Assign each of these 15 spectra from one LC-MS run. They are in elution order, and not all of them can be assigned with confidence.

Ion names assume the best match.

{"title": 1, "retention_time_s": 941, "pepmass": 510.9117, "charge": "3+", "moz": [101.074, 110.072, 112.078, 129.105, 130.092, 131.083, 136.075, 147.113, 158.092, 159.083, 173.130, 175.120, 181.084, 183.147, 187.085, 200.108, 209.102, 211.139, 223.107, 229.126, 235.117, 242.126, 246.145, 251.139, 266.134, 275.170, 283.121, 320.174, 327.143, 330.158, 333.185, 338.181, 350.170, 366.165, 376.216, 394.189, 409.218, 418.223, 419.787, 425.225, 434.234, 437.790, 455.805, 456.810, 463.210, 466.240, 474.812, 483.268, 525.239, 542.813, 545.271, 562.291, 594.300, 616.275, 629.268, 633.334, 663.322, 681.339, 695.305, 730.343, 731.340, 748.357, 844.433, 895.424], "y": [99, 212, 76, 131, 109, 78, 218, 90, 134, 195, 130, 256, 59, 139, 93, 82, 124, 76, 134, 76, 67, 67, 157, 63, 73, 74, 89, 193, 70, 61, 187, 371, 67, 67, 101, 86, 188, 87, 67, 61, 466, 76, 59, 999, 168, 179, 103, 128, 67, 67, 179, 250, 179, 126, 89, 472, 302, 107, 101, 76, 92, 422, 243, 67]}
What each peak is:
m/z 147.113: y1
m/z 275.170: y3
m/z 376.216: y4
m/z 844.433: y8
m/z 730.343: y13^2
m/z 131.083: a2
m/z 110.072: imm H
m/z 136.075: imm Y
Ranked matches:
1. ASYNNHPIEETGAK [90%]
Formula: C65H99N19O24
Calculated mass: 1529.7110 Da
Protein's organism: Corynebacterium glutamicum

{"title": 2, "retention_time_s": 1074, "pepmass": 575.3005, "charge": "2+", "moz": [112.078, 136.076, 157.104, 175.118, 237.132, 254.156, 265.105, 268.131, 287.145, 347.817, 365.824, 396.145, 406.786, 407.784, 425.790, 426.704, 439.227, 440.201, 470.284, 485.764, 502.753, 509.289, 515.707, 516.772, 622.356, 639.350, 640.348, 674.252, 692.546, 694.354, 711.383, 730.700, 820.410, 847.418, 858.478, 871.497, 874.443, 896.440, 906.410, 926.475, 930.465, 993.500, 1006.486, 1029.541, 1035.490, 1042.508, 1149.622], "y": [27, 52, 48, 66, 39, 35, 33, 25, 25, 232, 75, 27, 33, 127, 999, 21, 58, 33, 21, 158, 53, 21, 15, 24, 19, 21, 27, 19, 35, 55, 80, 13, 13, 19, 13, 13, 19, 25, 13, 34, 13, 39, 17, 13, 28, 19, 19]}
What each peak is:
m/z 175.118: y1
m/z 439.227: y3
m/z 896.440: y8
m/z 993.500: y9
m/z 254.156: b2
m/z 711.383: b7
m/z 874.443: b8
m/z 237.132: b2-17
m/z 694.354: b7-17
m/z 136.076: imm Y
Ranked matches:
1. RPVGVSDYTR [99%]
Formula: C49H80N16O16
Calculated mass: 1148.5938 Da
Protein's organism: Corynebacterium glutamicum

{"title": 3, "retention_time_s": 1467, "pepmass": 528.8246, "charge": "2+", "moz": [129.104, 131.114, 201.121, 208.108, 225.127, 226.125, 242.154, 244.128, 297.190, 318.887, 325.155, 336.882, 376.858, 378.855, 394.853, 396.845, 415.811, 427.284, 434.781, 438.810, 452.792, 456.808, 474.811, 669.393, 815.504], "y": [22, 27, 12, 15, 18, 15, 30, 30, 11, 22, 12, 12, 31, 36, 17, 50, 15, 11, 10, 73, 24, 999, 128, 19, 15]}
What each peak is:
m/z 815.504: y7
m/z 242.154: b2
m/z 129.104: y1-18
m/z 225.127: b2-17
Ranked matches:
1. LQLVDKNVK [60%]

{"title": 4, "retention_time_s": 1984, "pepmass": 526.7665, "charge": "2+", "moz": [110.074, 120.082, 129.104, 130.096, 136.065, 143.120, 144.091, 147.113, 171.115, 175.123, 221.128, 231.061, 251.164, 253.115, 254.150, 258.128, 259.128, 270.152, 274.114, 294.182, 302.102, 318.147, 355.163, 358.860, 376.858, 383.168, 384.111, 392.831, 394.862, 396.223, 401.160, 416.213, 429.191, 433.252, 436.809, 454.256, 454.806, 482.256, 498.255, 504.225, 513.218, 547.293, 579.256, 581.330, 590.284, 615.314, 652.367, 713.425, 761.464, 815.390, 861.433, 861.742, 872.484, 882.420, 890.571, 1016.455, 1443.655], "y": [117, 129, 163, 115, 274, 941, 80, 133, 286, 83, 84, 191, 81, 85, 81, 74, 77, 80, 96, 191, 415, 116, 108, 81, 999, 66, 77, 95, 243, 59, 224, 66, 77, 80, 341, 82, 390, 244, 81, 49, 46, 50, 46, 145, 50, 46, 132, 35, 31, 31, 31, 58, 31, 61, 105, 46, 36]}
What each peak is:
m/z 147.113: y1
m/z 294.182: y2
m/z 482.256: y4
m/z 581.330: y5
m/z 652.367: y6
m/z 882.420: y8
m/z 171.115: b2
m/z 401.160: b4
m/z 143.120: a2
m/z 120.082: imm F
Ranked matches:
1. AVDDAVSTFK [99%]
Formula: C46H73N11O17
Calculated mass: 1051.5186 Da
Protein's organism: Corynebacterium glutamicum

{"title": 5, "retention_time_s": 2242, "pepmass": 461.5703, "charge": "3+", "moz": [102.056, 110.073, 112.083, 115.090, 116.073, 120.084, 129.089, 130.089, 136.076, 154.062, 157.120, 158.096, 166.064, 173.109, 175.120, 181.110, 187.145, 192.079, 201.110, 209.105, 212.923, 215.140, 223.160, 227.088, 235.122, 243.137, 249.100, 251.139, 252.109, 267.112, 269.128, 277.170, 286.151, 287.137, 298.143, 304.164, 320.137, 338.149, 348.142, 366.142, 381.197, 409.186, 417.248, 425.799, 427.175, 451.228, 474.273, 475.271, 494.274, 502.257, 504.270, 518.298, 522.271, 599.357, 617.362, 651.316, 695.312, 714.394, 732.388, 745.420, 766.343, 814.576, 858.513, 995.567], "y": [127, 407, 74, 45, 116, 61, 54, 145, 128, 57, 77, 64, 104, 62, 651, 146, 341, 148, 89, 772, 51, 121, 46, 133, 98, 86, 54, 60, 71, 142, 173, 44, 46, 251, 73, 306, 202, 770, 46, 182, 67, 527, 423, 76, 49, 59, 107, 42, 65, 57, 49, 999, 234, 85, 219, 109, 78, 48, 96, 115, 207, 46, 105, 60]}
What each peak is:
m/z 175.120: y1
m/z 304.164: y2
m/z 417.248: y3
m/z 518.298: y4
m/z 617.362: y5
m/z 732.388: y6
m/z 209.105: b2
m/z 338.149: b3
m/z 409.186: b4
m/z 522.271: b5
m/z 651.316: b6
m/z 766.343: b7
m/z 158.096: y1-17
m/z 286.151: y2-18
m/z 287.137: y2-17
m/z 251.139: y4-17^2
m/z 599.357: y5-18
m/z 320.137: b3-18
m/z 181.110: a2
m/z 494.274: a5
m/z 187.145: int TI-28
m/z 215.140: int TI
m/z 243.137: int LE
m/z 249.100: int HE-18
m/z 267.112: int HE
m/z 102.056: imm E
m/z 110.073: imm H
Ranked matches:
1. AHEALEDVTIER [99%]
Formula: C58H95N17O22
Calculated mass: 1381.6838 Da
Protein's organism: Corynebacterium glutamicum

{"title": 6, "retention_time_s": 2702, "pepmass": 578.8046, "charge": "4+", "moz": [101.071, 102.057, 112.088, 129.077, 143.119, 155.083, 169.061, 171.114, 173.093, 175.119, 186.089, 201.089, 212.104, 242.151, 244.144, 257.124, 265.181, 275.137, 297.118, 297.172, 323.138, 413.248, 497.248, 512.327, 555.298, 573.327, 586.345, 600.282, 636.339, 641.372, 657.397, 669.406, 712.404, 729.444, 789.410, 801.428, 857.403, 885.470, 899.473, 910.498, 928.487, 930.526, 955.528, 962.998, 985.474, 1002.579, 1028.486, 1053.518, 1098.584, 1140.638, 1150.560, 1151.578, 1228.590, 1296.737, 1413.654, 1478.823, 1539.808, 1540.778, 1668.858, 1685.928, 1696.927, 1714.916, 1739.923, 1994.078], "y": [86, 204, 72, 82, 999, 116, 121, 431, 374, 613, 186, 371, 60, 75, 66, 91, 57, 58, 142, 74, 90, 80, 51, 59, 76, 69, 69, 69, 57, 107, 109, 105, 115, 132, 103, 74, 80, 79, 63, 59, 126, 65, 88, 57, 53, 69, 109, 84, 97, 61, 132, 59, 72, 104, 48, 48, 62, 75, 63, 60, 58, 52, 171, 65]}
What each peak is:
m/z 175.119: y1
m/z 265.181: y4^2
m/z 729.444: y6
m/z 657.397: y11^2
m/z 1685.928: y14
m/z 171.114: b2
m/z 242.151: b3
m/z 512.327: y4-17
m/z 641.372: y5-17
m/z 712.404: y6-17
m/z 928.487: y8-17
m/z 1140.638: y10-17
m/z 1296.737: y11-17
m/z 1539.808: y13-17
m/z 1668.858: y14-17
m/z 1739.923: y15-17
m/z 962.998: y17-17^2
m/z 143.119: a2
m/z 173.093: int AE-28
m/z 186.089: int GQ
m/z 201.089: int AE
m/z 257.124: int GQA
m/z 101.071: imm Q
m/z 102.057: imm E
m/z 112.088: imm R-17
Ranked matches:
1. AVAEGQAEQDRLVSEAEVVRR [90%]
Formula: C95H162N32O35
Calculated mass: 2311.1880 Da
Protein's organism: Corynebacterium glutamicum

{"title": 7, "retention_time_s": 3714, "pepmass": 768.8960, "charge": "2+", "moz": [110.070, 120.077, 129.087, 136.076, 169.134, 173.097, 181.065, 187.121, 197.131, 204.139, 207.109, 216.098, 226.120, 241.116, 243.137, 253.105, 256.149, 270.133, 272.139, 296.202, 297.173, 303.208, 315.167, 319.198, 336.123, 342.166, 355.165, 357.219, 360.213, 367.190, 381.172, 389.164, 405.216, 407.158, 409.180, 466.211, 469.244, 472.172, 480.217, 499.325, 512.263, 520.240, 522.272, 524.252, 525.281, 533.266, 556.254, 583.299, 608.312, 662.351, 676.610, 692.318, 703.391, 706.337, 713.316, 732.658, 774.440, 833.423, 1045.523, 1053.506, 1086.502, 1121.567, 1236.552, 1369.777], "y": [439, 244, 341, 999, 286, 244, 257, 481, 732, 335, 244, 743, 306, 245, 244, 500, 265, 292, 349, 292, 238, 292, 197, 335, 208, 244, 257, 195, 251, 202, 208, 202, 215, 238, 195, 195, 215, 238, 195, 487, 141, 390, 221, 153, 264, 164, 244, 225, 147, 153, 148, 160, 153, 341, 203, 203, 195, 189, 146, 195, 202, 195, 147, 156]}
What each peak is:
m/z 319.198: y3
m/z 703.391: y7
m/z 774.440: y8
m/z 216.098: b2
m/z 315.167: b3
m/z 136.076: imm Y
Ranked matches:
1. TNVDGIYAIGDVTAK [90%]
Formula: C67H109N17O24
Calculated mass: 1535.7831 Da
Protein's organism: Corynebacterium glutamicum

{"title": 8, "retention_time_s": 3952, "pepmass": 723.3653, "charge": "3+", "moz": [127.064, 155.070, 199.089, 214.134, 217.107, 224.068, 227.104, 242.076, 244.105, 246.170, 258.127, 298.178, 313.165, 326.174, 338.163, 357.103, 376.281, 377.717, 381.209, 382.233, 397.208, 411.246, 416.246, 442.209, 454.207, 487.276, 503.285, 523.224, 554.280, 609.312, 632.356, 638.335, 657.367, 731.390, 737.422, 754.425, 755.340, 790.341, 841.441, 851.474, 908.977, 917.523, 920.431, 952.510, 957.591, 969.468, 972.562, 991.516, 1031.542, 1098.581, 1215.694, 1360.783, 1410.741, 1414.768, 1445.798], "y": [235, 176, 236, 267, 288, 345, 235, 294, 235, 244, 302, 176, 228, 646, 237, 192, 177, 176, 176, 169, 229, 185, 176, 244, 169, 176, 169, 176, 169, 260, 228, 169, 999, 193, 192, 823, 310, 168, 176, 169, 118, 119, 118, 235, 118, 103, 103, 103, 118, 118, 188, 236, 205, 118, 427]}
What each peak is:
m/z 503.285: y4
m/z 657.367: y6
m/z 754.425: y7
m/z 377.717: y7^2
m/z 841.441: y8
m/z 242.076: b3-18
m/z 397.208: int APEV
Ranked matches:
1. DGSAPEVVTTIEQSPPGSQLR [60%]

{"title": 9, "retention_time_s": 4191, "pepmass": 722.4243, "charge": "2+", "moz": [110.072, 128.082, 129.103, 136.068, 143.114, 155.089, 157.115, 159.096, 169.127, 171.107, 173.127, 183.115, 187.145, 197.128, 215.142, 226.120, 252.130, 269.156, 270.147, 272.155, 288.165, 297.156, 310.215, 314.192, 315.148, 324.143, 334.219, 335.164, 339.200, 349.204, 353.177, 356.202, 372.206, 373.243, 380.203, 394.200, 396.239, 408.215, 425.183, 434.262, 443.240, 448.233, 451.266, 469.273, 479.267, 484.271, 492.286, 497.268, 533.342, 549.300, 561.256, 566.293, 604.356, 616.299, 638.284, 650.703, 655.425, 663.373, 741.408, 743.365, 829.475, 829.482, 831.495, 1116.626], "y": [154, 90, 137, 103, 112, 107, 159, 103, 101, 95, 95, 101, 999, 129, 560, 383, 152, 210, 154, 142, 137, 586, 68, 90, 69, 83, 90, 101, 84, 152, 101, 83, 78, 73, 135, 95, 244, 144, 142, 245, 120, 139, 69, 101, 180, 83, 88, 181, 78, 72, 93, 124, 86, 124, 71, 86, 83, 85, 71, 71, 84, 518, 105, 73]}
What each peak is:
m/z 434.262: y4
m/z 604.356: y6
m/z 829.475: y9
m/z 1116.626: y12
m/z 215.142: b2
m/z 129.103: y1-18
m/z 197.128: b2-18
m/z 310.215: b3-18
m/z 484.271: b5-18
m/z 187.145: a2
m/z 226.120: int PGA
m/z 297.156: int PGAA
m/z 339.200: int IPGA
Ranked matches:
1. TLLSSIPGAAVTSVK [90%]
Formula: C64H114N16O21
Calculated mass: 1442.8344 Da
Protein's organism: Corynebacterium glutamicum

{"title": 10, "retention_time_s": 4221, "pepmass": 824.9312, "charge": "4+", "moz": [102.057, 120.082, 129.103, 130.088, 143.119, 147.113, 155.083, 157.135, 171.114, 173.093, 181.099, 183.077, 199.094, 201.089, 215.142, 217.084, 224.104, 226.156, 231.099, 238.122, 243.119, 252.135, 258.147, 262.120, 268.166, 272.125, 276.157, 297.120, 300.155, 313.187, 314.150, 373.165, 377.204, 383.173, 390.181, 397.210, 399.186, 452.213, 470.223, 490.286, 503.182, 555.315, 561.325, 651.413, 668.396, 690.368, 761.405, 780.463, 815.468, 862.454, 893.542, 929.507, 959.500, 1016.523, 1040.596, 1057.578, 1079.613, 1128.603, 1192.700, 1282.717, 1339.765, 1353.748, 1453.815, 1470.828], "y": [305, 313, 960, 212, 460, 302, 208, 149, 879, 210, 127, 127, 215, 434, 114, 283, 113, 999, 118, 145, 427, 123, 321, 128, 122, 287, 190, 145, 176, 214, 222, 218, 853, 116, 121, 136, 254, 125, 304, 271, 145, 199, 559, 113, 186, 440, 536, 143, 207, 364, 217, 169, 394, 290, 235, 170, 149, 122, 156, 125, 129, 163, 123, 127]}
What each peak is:
m/z 147.113: y1
m/z 276.157: y2
m/z 377.204: y3
m/z 490.286: y4
m/z 561.325: y5
m/z 690.368: y6
m/z 761.405: y7
m/z 862.454: y8
m/z 959.500: y9
m/z 1016.523: y10
m/z 171.114: b2
m/z 300.155: b3
m/z 397.210: b4
m/z 1079.613: b10
m/z 1192.700: b11
m/z 1339.765: b12
m/z 1453.815: b13
m/z 129.103: y1-18
m/z 130.088: y1-17
m/z 258.147: y2-18
m/z 143.119: a2
m/z 155.083: int GP
m/z 173.093: int TA
m/z 183.077: int AE-18
m/z 201.089: int AE
m/z 217.084: int SE
m/z 226.156: int PK
m/z 231.099: int TE
m/z 262.120: int FN
m/z 272.125: int AEA
m/z 313.187: int KPS
m/z 390.181: int FNQ
m/z 399.186: int PTAE
m/z 470.223: int PTAEA
m/z 555.315: int PSKLE
m/z 668.396: int PSKLEL
m/z 102.057: imm E
m/z 120.082: imm F
Ranked matches:
1. VAEPKPSKLELFNQALSEANNGPTAEAITEK [99%]
Formula: C144H234N38O50
Calculated mass: 3295.6936 Da
Protein's organism: Corynebacterium glutamicum

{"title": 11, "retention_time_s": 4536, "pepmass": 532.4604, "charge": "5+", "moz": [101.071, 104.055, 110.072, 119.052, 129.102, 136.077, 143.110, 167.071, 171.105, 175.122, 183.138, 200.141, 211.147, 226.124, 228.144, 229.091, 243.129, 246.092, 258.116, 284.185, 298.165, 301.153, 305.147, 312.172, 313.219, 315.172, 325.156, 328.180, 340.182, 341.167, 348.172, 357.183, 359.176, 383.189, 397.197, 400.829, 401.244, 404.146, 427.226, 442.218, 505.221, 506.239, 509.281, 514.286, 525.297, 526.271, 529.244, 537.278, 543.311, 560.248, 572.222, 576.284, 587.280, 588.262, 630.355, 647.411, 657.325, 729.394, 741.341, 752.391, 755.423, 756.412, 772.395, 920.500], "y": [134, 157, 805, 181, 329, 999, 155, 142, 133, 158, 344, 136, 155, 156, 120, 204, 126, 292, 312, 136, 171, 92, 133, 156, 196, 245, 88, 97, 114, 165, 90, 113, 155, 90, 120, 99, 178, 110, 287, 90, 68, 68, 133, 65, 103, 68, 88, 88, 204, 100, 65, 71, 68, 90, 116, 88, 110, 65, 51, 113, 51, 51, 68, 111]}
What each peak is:
m/z 509.281: y4
m/z 312.172: y5^2
m/z 526.271: y8^2
m/z 427.226: y10^3
m/z 246.092: b2
m/z 359.176: b3
m/z 129.102: y1-18
m/z 341.167: b3-18
m/z 529.244: int LDHY
m/z 101.071: imm Q
m/z 104.055: imm M
m/z 110.072: imm H
m/z 136.077: imm Y
Ranked matches:
1. MNLEQMYQEVILDHYKNPQHK [90%]
Formula: C117H180N32O35S2
Calculated mass: 2657.2730 Da
Protein's organism: Corynebacterium glutamicum

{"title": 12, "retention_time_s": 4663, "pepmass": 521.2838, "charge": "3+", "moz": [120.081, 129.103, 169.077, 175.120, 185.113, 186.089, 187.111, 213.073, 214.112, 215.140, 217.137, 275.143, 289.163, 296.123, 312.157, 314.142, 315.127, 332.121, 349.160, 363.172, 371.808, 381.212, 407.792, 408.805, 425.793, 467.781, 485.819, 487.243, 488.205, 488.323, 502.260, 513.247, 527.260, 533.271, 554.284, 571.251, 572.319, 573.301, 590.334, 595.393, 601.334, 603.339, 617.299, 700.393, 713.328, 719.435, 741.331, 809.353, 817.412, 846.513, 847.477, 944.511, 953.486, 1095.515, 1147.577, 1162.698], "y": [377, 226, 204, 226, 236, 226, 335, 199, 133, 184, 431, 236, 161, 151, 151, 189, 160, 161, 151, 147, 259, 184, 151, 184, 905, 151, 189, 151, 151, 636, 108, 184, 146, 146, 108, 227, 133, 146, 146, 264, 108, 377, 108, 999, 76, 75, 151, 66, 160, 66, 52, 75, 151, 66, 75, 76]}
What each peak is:
m/z 175.120: y1
m/z 488.323: y4
m/z 603.339: y5
m/z 700.393: y6
m/z 847.477: y7
m/z 944.511: y8
m/z 186.089: b2
m/z 332.121: b3-17
m/z 488.205: b5-17
m/z 120.081: imm F
Ranked matches:
1. QGYVGIPFPDTIVR [99%]
Formula: C73H112N18O20
Calculated mass: 1560.8300 Da
Protein's organism: Corynebacterium glutamicum

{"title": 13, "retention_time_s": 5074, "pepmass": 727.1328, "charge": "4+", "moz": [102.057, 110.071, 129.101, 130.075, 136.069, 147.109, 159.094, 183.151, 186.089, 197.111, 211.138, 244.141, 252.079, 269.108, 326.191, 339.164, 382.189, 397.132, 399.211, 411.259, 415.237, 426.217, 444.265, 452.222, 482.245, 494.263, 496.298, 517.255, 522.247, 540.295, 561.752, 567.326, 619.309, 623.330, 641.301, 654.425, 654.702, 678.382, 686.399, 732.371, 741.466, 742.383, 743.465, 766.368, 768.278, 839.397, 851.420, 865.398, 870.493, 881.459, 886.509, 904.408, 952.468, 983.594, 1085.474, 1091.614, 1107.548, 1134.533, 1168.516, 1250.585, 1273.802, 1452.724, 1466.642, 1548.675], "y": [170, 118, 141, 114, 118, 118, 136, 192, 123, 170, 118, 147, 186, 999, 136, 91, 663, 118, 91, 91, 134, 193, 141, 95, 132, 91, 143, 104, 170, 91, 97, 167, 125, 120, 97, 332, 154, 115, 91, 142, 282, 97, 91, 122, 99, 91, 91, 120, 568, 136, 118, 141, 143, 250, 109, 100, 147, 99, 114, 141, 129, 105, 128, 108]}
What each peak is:
m/z 654.425: y6
m/z 741.466: y7
m/z 870.493: y8
m/z 983.594: y9
m/z 269.108: b2
m/z 382.189: b3
m/z 1250.585: b11
m/z 619.309: b6-18
m/z 411.259: int SPIL
m/z 110.071: imm H
Ranked matches:
1. MHIPGTHEFTVTDTELLLESPILGVR [90%]
Formula: C130H209N33O40S
Calculated mass: 2904.5055 Da
Protein's organism: Corynebacterium glutamicum

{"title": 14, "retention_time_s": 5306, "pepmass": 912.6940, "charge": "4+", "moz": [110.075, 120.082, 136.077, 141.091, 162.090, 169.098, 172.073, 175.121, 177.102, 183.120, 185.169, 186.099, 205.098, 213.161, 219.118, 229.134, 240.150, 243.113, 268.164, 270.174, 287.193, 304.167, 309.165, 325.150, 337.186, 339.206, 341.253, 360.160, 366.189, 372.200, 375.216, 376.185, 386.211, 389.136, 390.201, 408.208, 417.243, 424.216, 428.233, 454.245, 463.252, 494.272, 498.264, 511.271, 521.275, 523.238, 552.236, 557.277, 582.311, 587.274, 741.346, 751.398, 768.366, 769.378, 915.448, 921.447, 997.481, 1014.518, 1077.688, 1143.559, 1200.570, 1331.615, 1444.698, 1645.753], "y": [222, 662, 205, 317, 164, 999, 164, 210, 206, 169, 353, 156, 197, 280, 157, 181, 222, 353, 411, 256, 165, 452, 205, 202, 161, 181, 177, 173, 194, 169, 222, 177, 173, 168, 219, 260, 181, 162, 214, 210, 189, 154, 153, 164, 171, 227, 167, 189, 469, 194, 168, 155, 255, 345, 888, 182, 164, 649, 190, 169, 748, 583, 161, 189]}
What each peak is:
m/z 175.121: y1
m/z 454.245: y4
m/z 511.271: y5
m/z 582.311: y6
m/z 768.366: y8
m/z 915.448: y9
m/z 1014.518: y10
m/z 1143.559: y11
m/z 1200.570: y12
m/z 1331.615: y13
m/z 1444.698: y14
m/z 1645.753: y16
m/z 213.161: b2
m/z 417.243: b4
m/z 229.134: y2-17
m/z 366.189: y3-17
m/z 219.118: y4-17^2
m/z 376.185: y8-17^2
m/z 997.481: y10-17
m/z 268.164: int PAV
m/z 304.167: int VGF
m/z 120.082: imm F
Ranked matches:
1. IVGFVASADDFSGQPAVVNGASNLMGEVFGEAGAHAR [90%]
Formula: C159H243N45O52S
Calculated mass: 3646.7474 Da
Protein's organism: Corynebacterium glutamicum

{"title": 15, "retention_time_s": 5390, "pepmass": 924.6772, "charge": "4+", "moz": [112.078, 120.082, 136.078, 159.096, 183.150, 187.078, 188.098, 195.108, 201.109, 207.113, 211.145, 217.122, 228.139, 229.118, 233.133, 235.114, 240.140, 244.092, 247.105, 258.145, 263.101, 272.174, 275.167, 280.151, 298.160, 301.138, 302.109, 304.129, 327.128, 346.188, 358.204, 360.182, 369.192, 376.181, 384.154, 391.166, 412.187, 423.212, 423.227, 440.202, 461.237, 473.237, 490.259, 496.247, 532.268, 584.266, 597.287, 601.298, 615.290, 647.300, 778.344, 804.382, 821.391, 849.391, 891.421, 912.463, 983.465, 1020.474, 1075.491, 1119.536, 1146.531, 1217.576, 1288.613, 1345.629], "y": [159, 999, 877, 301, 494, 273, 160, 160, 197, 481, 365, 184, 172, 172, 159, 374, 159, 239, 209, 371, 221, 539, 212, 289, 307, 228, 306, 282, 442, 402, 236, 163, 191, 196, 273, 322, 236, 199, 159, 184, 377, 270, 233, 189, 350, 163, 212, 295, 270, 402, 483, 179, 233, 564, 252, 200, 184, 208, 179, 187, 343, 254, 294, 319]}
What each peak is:
m/z 275.167: y2
m/z 461.237: y4
m/z 532.268: y5
m/z 647.300: y6
m/z 778.344: y7
m/z 891.421: y8
m/z 1020.474: y9
m/z 1119.536: y10
m/z 849.391: b7
m/z 1075.491: b9
m/z 1146.531: b10
m/z 1217.576: b11
m/z 1288.613: b12
m/z 1345.629: b13
m/z 258.145: y2-17
m/z 304.129: b3-18
m/z 207.113: a2
m/z 183.150: int PL-28
m/z 211.145: int PL
m/z 229.118: int VE
m/z 244.092: int DQ
m/z 384.154: int GPND
m/z 601.298: int PLFDQ
m/z 120.082: imm F
m/z 136.078: imm Y
Ranked matches:
1. AYSVQYHPEAAAGPNDASPLFDQFVELMDADAQK [90%]
Formula: C164H239N41O55S
Calculated mass: 3694.6886 Da
Protein's organism: Corynebacterium glutamicum

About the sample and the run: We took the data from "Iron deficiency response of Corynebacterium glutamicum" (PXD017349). Derived from Corynebacterium glutamicum ATCC 13032. Sample details: strain: ATCC 13032; genotype: wild type; material: cells; medium: glucose minimal medium; time: late exponential phase; treatment: regular iron; dose: 36 µM iron. Digestion protease: trypsin. Spectra from TripleTOF 6600.